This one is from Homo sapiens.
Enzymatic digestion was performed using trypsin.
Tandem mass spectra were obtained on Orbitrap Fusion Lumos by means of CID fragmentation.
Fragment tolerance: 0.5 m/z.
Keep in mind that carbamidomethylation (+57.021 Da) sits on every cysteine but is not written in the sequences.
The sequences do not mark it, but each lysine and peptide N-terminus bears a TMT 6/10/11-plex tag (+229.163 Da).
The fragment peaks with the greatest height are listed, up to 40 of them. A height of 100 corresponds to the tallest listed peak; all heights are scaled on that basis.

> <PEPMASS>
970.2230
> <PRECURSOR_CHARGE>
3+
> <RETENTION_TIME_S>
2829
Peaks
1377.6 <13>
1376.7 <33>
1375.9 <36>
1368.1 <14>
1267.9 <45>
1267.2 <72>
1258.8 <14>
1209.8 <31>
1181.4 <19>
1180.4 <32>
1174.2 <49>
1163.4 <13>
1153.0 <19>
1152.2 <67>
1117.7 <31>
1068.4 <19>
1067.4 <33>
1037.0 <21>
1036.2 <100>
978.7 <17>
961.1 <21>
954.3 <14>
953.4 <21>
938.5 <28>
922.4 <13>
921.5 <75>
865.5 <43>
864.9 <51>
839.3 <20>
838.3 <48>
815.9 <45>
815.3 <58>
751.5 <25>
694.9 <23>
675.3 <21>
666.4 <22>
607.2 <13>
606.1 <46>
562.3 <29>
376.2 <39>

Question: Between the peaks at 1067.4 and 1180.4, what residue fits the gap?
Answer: The match is leucine or isoleucine (L/I): gap 113.0, residue mass 113.1.

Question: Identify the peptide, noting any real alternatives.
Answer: GFGDLKSPAGLQVLNDYLADK
Confidence: 99%

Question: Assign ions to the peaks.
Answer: 376.2 is y(1)+; 562.3 is y(3)+; 606.1 is b(4)+; 607.2 is b(4)+ iso1; 666.4 is b(9)++; 675.3 is y(4)+; 694.9 is b(10)++; 751.5 is b(11)++; 815.3 is b(12)++; 838.3 is y(5)+; 839.3 is y(5)+ iso1; 864.9 is b(13)++; 921.5 is b(14)++; 953.4 is y(6)+; 954.3 is y(6)+ iso1; 978.7 is b(15)++; 1036.2 is b(16)++; 1067.4 is y(7)+; 1068.4 is y(7)+ iso1; 1117.7 is b(17)++; 1152.2 is y(17)++; 1163.4 is b(7)+ or y(8)-NH3+; 1174.2 is b(18)++; 1180.4 is y(8)+; 1181.4 is y(8)+ iso1; 1209.8 is y(18)++ or b(19)++; 1267.2 is b(20)++

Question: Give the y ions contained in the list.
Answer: y1, y3, y4, y5, y6, y7, y8 and y17.

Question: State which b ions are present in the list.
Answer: b4, b9, b10, b11, b12, b13, b14, b15, b16, b17, b18 and b20.

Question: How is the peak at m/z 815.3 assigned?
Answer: m/z 815.3 represents b(12)++, namely the first 12 residues (GFGDLKSPAGLQ), charge 2+.

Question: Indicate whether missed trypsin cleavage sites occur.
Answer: 1 in total, after K6.